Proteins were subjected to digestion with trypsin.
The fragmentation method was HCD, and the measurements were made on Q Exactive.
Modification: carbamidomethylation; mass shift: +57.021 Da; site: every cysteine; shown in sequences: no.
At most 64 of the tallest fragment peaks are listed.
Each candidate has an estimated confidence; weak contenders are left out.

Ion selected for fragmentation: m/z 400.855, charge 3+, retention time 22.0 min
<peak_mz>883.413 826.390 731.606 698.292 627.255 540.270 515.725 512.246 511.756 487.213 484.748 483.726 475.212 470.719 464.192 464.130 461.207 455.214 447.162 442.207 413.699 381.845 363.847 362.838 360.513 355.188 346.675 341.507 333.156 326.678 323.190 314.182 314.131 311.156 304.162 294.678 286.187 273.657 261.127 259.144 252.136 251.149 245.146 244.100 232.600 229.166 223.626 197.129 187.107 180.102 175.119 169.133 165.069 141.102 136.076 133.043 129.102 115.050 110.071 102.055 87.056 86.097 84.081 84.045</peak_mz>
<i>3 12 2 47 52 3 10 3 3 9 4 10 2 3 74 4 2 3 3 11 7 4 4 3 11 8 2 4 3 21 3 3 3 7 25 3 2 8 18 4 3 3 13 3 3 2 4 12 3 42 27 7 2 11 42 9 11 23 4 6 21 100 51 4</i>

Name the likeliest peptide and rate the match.
LM[Oxidation]K[GG]AYCER (prob. 99%)

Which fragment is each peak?
175.119 is y1, 304.162 is y2, 464.192 is y3, 232.600 is y3++, 627.255 is y4, 314.131 is y4++, 698.292 is y5, 470.719 is y6++, 261.127 is b2, 252.136 is b3++, 447.162 is y3-NH3, 197.129 is b2-CH4SO, 286.187 is int K[GG]A-CO, 314.182 is int K[GG]A, 84.045 is immonium E-H2O, 86.097 is immonium L/I, 102.055 is immonium E, 133.043 is immonium C(cam), 136.076 is immonium Y